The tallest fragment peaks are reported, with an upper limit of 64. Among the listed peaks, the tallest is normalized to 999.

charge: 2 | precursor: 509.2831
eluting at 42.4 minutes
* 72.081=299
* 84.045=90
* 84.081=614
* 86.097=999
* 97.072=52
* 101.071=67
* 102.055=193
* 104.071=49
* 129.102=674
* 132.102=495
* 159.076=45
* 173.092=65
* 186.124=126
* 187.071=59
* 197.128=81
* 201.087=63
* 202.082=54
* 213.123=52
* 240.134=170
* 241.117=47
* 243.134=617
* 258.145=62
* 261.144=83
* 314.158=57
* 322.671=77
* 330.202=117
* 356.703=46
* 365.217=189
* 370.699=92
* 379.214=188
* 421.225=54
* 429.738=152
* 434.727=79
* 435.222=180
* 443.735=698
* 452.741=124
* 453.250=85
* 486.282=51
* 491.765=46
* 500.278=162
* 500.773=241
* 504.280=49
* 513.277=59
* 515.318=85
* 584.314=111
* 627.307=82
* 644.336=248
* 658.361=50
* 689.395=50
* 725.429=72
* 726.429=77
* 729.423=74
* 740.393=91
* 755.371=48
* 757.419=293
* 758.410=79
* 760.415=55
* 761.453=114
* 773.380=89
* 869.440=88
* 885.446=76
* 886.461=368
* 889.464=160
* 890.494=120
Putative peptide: KERTEIEL - firm, 99%
Mass error: +1.4 ppm
Share of listed intensity explained: 65%
Backbone bonds with an ion: 5 of 7
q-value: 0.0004
Annotated peaks:
* 84.045 = immonium E-H2O
* 84.081 = immonium K-NH3
* 86.097 = immonium L/I
* 102.055 = immonium E
* 132.102 = y1
* 240.134 = b2-H2O
* 241.117 = b2-NH3
* 243.134 = y2-H2O
* 258.145 = b2
* 261.144 = y2
* 314.158 = b5-NH3++
* 322.671 = b5++
* 370.699 = b6-NH3++
* 379.214 = b6++
* 434.727 = b7-H2O++
* 435.222 = b7-NH3++
* 443.735 = b7++
* 500.278 = precursor-H2O++
* 500.773 = precursor-NH3++
* 627.307 = b5-NH3
* 644.336 = b5
* 729.423 = a6
* 740.393 = b6-NH3
* 757.419 = b6
* 760.415 = y6
* 869.440 = b7-NH3
* 886.461 = b7
* 889.464 = y7
Probable second peptide in the scan: KEFVGKPTI, charge 2, m/z 509.80; its peaks: y3 330.202, b4 504.280, y5 515.318, b6 689.395, y7 761.453, y8 890.494

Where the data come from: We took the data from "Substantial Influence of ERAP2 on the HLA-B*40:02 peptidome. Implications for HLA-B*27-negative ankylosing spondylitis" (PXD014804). Origin (species): Homo sapiens. Experimental condition: strain: HMy2.C1R transfected with HLA-B*40:02; material: B lymphoblastoid cells; extract: HLA class I-bound peptides (W6/32 immunoaffinity, acid elution). These are peptides measured without any protease digest. The instrument was Q Exactive, and the fragmentation method was HCD.